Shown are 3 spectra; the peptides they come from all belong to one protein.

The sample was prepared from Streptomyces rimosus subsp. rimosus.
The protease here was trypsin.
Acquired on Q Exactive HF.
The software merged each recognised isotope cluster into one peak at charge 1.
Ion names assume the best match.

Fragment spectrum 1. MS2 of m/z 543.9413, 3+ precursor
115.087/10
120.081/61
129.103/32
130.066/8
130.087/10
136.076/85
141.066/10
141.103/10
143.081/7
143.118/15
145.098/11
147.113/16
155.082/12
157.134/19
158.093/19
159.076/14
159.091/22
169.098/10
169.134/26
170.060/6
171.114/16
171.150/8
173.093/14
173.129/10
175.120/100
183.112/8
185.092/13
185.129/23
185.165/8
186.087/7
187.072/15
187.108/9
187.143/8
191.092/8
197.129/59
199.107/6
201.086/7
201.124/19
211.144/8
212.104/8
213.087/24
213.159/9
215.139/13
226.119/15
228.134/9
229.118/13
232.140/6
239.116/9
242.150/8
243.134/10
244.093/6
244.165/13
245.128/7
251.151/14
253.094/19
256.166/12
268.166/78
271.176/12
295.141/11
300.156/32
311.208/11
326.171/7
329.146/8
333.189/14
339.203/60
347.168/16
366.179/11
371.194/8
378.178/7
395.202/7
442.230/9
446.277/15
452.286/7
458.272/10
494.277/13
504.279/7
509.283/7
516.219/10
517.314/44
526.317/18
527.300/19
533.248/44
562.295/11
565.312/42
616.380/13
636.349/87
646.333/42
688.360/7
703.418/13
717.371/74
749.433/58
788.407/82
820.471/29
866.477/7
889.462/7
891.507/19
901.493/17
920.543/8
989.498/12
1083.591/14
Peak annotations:
136.076 imm. Y
145.098 a2
155.082 b2-H2O
158.093 y1-NH3
173.093 b2
175.120 y1
245.128 y2-NH3
256.166 int(ALA)
268.166 b3-H2O
333.189 y3
446.277 y4
517.314 y5
616.380 y6
703.418 y7
866.477 y8
ID: TALYDAEYSVALASR
Match confidence: confident, 99%
Other candidates: none

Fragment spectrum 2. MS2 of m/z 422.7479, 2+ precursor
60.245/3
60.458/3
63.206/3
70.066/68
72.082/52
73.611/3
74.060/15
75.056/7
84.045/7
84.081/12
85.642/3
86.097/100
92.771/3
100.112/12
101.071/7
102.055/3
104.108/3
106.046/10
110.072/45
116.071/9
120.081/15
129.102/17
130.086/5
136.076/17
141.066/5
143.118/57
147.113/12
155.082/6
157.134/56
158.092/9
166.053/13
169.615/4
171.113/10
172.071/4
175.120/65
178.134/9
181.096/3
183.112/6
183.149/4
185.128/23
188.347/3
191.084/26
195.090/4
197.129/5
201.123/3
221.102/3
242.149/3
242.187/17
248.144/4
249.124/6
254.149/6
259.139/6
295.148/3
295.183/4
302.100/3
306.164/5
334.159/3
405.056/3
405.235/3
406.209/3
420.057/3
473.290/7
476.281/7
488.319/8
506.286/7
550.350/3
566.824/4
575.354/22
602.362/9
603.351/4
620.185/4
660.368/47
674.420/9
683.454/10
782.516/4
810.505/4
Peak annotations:
72.082 imm. V
74.060 imm. T
86.097 imm. L/I
157.134 a2
158.092 y1-NH3
175.120 y1
185.128 b2
242.149 b3
259.139 y2-NH3
488.319 y4
603.351 y5
660.368 y6
ID: ALGDIVTR
Match confidence: fairly confident, 85%
Other candidates: none

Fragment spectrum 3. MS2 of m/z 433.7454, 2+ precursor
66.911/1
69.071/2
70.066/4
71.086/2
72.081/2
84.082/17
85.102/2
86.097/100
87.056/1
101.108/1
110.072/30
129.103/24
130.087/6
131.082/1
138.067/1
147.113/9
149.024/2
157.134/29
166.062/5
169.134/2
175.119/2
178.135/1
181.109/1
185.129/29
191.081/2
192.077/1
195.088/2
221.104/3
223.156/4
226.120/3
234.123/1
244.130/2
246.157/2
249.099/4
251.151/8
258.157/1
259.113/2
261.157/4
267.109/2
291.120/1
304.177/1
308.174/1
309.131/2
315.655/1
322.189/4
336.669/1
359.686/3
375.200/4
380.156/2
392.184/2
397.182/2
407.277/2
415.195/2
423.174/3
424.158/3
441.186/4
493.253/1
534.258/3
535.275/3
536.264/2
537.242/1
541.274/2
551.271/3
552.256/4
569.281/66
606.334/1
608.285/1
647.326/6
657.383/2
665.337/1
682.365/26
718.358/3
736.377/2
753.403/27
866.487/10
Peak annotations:
84.082 imm. K-NH3
86.097 imm. L/I
87.056 imm. N
101.108 imm. K
110.072 imm. H
129.103 y1-H2O
130.087 y1-NH3
147.113 y1
157.134 a2
185.129 b2
195.088 int(HG)
223.156 int(LH-CO)
244.130 y2-NH3
251.151 int(LH)
261.157 y2
308.174 int(LHG)
309.131 int(HGN)
322.189 int(ALH)
375.200 y3
415.195 y4-NH3
423.174 int(HGNN)
552.256 y5-NH3
569.281 y5
606.334 b6
665.337 y6-NH3
682.365 y6
736.377 y7-NH3
753.403 y7
866.487 precursor
ID: IALHGNNK
Match confidence: confident, 99%
Other candidates: none

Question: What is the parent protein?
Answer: Diaminopimelate decarboxylase (lysA1, A0ABY3Z065).

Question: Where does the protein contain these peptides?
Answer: IALHGNNK (135-142), ALGDIVTR (298-305), TALYDAEYSVALASR (361-375).

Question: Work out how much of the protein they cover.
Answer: Coverage = 31/463 residues = 7%.